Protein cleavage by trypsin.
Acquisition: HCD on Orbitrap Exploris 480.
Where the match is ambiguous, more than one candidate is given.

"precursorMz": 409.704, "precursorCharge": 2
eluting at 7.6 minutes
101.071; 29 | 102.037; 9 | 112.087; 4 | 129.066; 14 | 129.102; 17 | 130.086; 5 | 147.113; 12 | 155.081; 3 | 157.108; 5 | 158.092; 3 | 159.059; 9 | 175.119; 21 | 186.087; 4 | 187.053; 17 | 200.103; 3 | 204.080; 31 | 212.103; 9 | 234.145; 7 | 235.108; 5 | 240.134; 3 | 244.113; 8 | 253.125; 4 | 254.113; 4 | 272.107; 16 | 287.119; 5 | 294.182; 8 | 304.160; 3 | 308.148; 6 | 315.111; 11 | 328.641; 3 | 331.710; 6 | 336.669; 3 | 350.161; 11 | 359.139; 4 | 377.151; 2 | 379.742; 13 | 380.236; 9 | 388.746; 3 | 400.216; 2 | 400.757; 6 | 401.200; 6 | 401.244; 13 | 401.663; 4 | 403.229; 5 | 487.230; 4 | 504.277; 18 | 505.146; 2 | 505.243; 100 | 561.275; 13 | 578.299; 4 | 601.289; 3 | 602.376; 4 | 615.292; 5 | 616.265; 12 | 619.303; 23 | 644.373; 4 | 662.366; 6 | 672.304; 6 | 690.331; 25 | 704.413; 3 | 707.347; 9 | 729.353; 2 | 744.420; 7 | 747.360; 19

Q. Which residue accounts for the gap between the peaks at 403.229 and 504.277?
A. The residue matching the gap of 101.048 is threonine (T), residue mass 101.048.

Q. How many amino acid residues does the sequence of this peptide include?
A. Residue count: 8.

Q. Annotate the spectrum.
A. y1 +R (175.119) | y2 +E (304.160) | y3 +V (403.229) | y4 +T (504.277) | y5 +D (619.303) | y7 +GA (747.360) | b2 +AG (129.066) | b3 +A (200.103) | y1-H2O (157.108) | y1-NH3 (158.092) | y5-H2O (601.289) | y6-H2O++ (336.669) | y7-H2O (729.353) | a2 (101.071) | Imm-R-NH3 (112.087)

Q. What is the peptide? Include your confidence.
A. AGADTVER
Match confidence: confident